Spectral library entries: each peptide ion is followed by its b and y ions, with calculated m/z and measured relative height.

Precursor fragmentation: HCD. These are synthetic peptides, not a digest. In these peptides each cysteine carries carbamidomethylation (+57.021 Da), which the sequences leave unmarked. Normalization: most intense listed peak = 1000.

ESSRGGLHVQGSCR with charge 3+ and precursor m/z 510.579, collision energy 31
- 412.704[1000] "b8++"
- 607.262[820] "y5"
- 479.203[550] "y4"
- 706.330[450] "y6"
- 687.342[440] "b7"
- 824.401[290] "b8"
- 462.238[260] "b9++"
- 526.268[160] "b10++"
- 507.251[150] "y9++"
- 422.198[140] "y7++"
- 175.119[100] "y1"
- 535.762[80] "y10++"
- 353.669[60] "y6++"
- 700.844[50] "y13++"
- 304.134[40] "y5++"
- 657.328[40] "y12++"
- 923.469[40] "b9"
- 478.740[30] "y8++"
- 574.258[30] "b6"
- 335.150[20] "y2"
- 554.778[10] "b11++"
- 843.389[10] "y7"

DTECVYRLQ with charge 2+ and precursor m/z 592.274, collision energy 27
- 579.325[1000] "y4"
- 838.424[880] "y6"
- 678.393[570] "y5"
- 416.262[420] "y3"
- 462.698[410] "b7++"
- 217.082[380] "b2"
- 967.467[380] "y7"
- 147.076[340] "y1"
- 924.388[270] "b7"
- 1037.472[250] "b8"
- 506.155[170] "b4"
- 260.160[160] "y2"
- 346.124[160] "b3"
- 484.237[110] "y7++"
- 605.224[110] "b5"
- 419.716[90] "y6++"
- 519.240[90] "b8++"
- 768.287[30] "b6"
- 534.761[20] "y8++"

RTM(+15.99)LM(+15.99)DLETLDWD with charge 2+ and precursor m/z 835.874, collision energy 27
- 1351.623[1000] "b11"
- 320.124[540] "y2"
- 1022.465[470] "b8"
- 1236.596[380] "b10"
- 562.260[300] "b9++"
- 893.422[240] "b7"
- 1123.512[220] "b9"
- 769.355[210] "b12++"
- 780.338[210] "b6"
- 435.151[160] "y3"
- 665.311[110] "b5"
- 511.736[90] "b8++"
- 676.315[90] "b11++"
- 447.215[80] "b7++"
- 649.283[80] "y5"
- 390.673[60] "b6++"
- 548.235[40] "y4"
- 618.802[30] "b10++"
- 134.045[20] "y1"

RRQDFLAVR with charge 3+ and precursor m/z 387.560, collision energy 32
- 278.651[1000] "b4++"
- 175.119[650] "y1"
- 345.224[440] "y3"
- 605.377[410] "y5"
- 458.309[280] "y4"
- 444.246[250] "b7++"
- 408.727[170] "b6++"
- 352.185[120] "b5++"
- 274.187[100] "y2"
- 157.108[90] "b2++"
- 221.138[70] "b3++"
- 502.785[60] "y8++"
- 313.210[50] "b2"
- 493.780[50] "b8++"
- 720.404[40] "y6"
- 848.462[30] "y7"
- 703.363[20] "b5"
- 887.485[20] "b7"

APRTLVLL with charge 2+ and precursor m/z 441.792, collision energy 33
- 638.398[1000] "b6"
- 751.482[310] "b7"
- 539.330[300] "b5"
- 132.102[250] "y1"
- 245.186[180] "y2"
- 325.198[20] "b3"
- 426.246[20] "b4"

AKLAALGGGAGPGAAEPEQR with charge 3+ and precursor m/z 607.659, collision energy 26
- 529.273[1000] "y4"
- 477.736[690] "y9++"
- 729.353[590] "y6"
- 658.315[400] "y5"
- 867.505[360] "b11"
- 506.246[240] "y10++"
- 857.411[220] "y8"
- 265.140[190] "y4++"
- 800.390[150] "y7"
- 810.483[140] "b10"
- 954.464[140] "y9"
- 546.812[120] "b14++"
- 511.293[110] "b13++"
- 303.178[100] "y2"
- 568.382[90] "b6"
- 646.852[80] "b16++"
- 582.330[70] "b15++"
- 1021.579[70] "b13"
- 1092.616[70] "b14"
- 384.261[60] "b4"
- 455.298[60] "b5"
- 627.297[60] "y14++"
- 739.446[60] "b9"
- 1011.485[60] "y10"
- 200.139[50] "b2"
- 1292.696[50] "b16"
- 1163.653[40] "b15"
- 175.119[30] "y1"
- 625.403[30] "b7"
- 683.839[30] "y15++"
- 313.223[20] "b3"
- 365.180[20] "y6++"
- 432.220[20] "y3"
- 434.256[20] "b11++"
- 682.425[20] "b8"
- 719.358[20] "y16++"
- 400.698[10] "y7++"
- 541.765[10] "y11++"
- 570.276[10] "y12++"
- 598.786[10] "y13++"

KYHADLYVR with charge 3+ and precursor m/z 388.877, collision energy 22
- 437.251[1000] "y3"
- 550.335[520] "y4"
- 274.187[470] "y2"
- 518.764[430] "y8++"
- 665.362[320] "y5"
- 308.148[300] "b5++"
- 429.224[200] "b3"
- 364.690[140] "b6++"
- 736.399[140] "y6"
- 615.289[120] "b5"
- 175.119[110] "y1"
- 219.129[100] "y3++"
- 275.671[80] "y4++"
- 215.116[60] "b3++"
- 250.634[50] "b4++"
- 446.222[50] "b7++"
- 728.373[50] "b6"
- 368.703[30] "y6++"
- 500.262[20] "b4"
- 292.166[10] "b2"
- 495.756[10] "b8++"

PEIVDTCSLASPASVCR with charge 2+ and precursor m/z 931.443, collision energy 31
- 227.103[1000] "b2"
- 340.187[740] "b3"
- 1423.630[620] "y13"
- 689.340[540] "y6"
- 847.409[480] "y8"
- 1308.604[460] "y12"
- 776.372[430] "y7"
- 1522.699[380] "y14"
- 1207.556[370] "y11"
- 1047.525[320] "y10"
- 554.282[200] "b5"
- 960.493[180] "y9"
- 439.255[150] "b4"
- 1635.783[130] "y15"
- 175.119[90] "y1"
- 335.150[80] "y2"
- 521.250[70] "y4"
- 434.218[60] "y3"
- 655.330[40] "b6"
- 592.287[30] "y5"
- 902.392[30] "b8"
- 1086.514[30] "b10"
- 815.360[20] "b7"
- 1015.477[20] "b9"
- 1173.546[20] "b11"
- 1764.825[20] "y16"

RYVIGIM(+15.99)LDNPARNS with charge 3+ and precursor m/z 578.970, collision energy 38
- 589.346[1000] "b5"
- 544.284[790] "y5"
- 702.430[740] "b6"
- 658.327[520] "y6"
- 773.354[250] "y7"
- 849.465[200] "b7"
- 886.438[190] "y8"
- 532.324[180] "b4"
- 419.240[160] "b3"
- 447.231[140] "y4"
- 272.646[130] "y5++"
- 376.194[70] "y3"
- 425.236[40] "b7++"
- 295.176[30] "b5++"
- 320.172[30] "b2"
- 351.719[30] "b6++"
- 1077.576[30] "b9"
- 106.050[20] "y1"
- 220.093[20] "y2"
- 1033.473[20] "y9"

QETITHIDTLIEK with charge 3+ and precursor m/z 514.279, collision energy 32
- 535.298[1000] "y9++"
- 484.774[540] "y8++"
- 831.482[470] "y7"
- 718.398[440] "y6"
- 642.364[350] "y11++"
- 147.113[320] "y1"
- 276.155[300] "y2"
- 591.840[250] "y10++"
- 603.371[200] "y5"
- 389.239[180] "y3"
- 968.541[90] "y8"
- 1069.589[90] "y9"
- 258.108[60] "b2"
- 706.885[50] "y12++"
- 502.324[40] "y4"
- 416.245[20] "y7++"
- 520.256[20] "b9++"
- 573.288[20] "b5"
- 710.347[10] "b6"
- 1152.589[10] "b10"

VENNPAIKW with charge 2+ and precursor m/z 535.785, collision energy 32
- 333.192[1000] "y2"
- 614.366[920] "y5"
- 229.118[690] "b2"
- 842.452[530] "y7"
- 971.495[290] "y8"
- 446.276[210] "y3"
- 205.097[200] "y1"
- 343.161[170] "b3"
- 728.409[170] "y6"
- 457.204[160] "b4"
- 625.294[100] "b6"
- 517.313[90] "y4"
- 307.687[70] "y5++"
- 738.378[70] "b7"
- 554.257[30] "b5"
- 364.708[10] "y6++"

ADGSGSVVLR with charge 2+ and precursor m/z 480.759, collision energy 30
- 630.393[1000] "y6"
- 774.447[870] "y8"
- 187.071[500] "b2"
- 387.271[340] "y3"
- 573.372[310] "y5"
- 717.425[310] "y7"
- 486.340[260] "y4"
- 175.119[200] "y1"
- 244.093[170] "b3"
- 288.203[160] "y2"
- 889.474[140] "y9"
- 331.125[40] "b4"
- 445.241[10] "y9++"

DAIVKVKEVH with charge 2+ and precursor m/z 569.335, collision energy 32
- 156.077[1000] "y1"
- 300.155[630] "b3"
- 739.446[430] "y6"
- 419.761[320] "y7++"
- 611.351[300] "y5"
- 838.515[300] "y7"
- 255.145[260] "y2"
- 476.303[220] "y8++"
- 187.071[210] "b2"
- 512.283[160] "y4"
- 511.821[150] "y9++"
- 399.224[140] "b4"
- 626.387[130] "b6"
- 982.593[130] "b9"
- 370.227[120] "y6++"
- 384.188[100] "y3"
- 883.525[90] "b8"
- 951.599[40] "y8"
- 527.319[20] "b5"
- 754.482[20] "b7"

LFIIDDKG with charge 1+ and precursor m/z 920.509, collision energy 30
- 261.160[1000] "b2"
- 374.244[540] "b3"
- 547.272[280] "y5"
- 434.188[230] "y4"
- 319.161[190] "y3"
- 660.356[130] "y6"
- 204.134[120] "y2"
- 487.328[90] "b4"
- 602.355[60] "b5"
- 717.382[50] "b6"